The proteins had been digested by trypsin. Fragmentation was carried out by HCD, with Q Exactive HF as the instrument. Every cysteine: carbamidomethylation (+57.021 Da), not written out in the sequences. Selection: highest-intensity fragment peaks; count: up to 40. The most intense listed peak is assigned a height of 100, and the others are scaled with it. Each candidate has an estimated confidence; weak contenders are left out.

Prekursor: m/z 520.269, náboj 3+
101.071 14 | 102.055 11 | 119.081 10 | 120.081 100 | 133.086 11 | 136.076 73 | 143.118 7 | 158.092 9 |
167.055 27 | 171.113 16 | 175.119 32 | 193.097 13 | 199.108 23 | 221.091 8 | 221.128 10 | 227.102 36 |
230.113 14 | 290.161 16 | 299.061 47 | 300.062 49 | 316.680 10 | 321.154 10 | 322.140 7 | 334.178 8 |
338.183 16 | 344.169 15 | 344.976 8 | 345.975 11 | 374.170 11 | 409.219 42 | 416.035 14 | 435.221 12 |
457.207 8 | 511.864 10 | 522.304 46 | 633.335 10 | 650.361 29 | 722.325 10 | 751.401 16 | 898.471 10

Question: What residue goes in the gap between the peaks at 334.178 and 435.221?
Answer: Observed 101.043, residue mass 101.048, matched to threonine (T).

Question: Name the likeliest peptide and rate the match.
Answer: LGYTPEFTQLAYR
P(correct): 0.99

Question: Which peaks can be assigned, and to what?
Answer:
immonium Q: 101.071
immonium E: 102.055
immonium F: 120.081
immonium Y: 136.076
a2: 143.118
y1-NH3: 158.092
b2: 171.113
y1: 175.119
internal GY-CO: 193.097
internal TP: 199.108
internal GY: 221.091
internal PE: 227.102
internal TQ: 230.113
y2-NH3: 321.154
internal GYT: 322.140
b3: 334.178
y2: 338.183
internal PEF: 374.170
y3: 409.219
b4: 435.221
y4: 522.304
y5-NH3: 633.335
y5: 650.361
y7: 898.471

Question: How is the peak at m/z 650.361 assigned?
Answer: The annotation at m/z 650.361 is y5, which stands for the last 5 residues (QLAYR), charge 1+.

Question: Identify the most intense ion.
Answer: Peak m/z 120.081 -> immonium F: the immonium ion of phenylalanine.